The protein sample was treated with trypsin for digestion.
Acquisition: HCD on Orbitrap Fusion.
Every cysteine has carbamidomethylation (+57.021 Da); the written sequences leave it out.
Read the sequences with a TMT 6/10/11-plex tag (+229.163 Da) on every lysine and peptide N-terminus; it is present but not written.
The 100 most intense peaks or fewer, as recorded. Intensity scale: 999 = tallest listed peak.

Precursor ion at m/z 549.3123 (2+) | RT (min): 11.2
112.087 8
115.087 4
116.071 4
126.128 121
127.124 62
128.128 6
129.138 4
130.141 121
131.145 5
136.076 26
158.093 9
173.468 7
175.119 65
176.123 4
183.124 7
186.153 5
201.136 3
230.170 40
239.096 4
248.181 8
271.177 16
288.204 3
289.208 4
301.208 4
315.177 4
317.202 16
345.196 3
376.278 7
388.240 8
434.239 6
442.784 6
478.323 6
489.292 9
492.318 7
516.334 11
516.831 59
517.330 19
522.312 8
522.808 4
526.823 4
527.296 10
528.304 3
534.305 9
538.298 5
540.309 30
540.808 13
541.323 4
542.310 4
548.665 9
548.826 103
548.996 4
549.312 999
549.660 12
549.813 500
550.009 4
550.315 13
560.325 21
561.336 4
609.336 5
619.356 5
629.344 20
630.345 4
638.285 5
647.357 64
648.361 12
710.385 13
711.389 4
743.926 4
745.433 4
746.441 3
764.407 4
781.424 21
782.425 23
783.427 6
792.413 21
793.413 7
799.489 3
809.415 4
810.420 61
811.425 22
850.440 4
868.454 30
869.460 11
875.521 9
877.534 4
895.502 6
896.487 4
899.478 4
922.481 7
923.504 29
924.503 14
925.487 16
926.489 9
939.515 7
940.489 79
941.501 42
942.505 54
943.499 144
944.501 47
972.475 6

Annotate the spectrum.
549.312	p^2+
549.813	p^2+ isotope
126.128	tag reporter
130.141	tag reporter
175.119	y1
647.357	b5
127.124	tag reporter
810.420	b6
230.170	intact tag
540.309	p-18^2+
923.504	b7
136.076	imm. Y
782.425	a6
811.425	b6 isotope
560.325	b4
792.413	b6-18
781.424	y7
629.344	b5-18
271.177	y2-17
317.202	b1
924.503	b7 isotope
550.315	p^2+ 2nd isotope
540.808	p-18^2+ isotope
710.385	y6
648.361	b5 isotope
489.292	b3
158.093	y1-17
388.240	b2
112.087	imm. R-17
793.413	b6-18 isotope
434.239	y3-17
783.427	a6 isotope
128.128	tag reporter
609.336	y5
131.145	tag reporter
538.298	y4
711.389	y6 isotope
289.208	a1
176.123	y1 isotope
630.345	b5-18 isotope
129.138	tag reporter
542.310	b4-18
288.204	y2

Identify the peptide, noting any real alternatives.
SATASYLR (almost certain)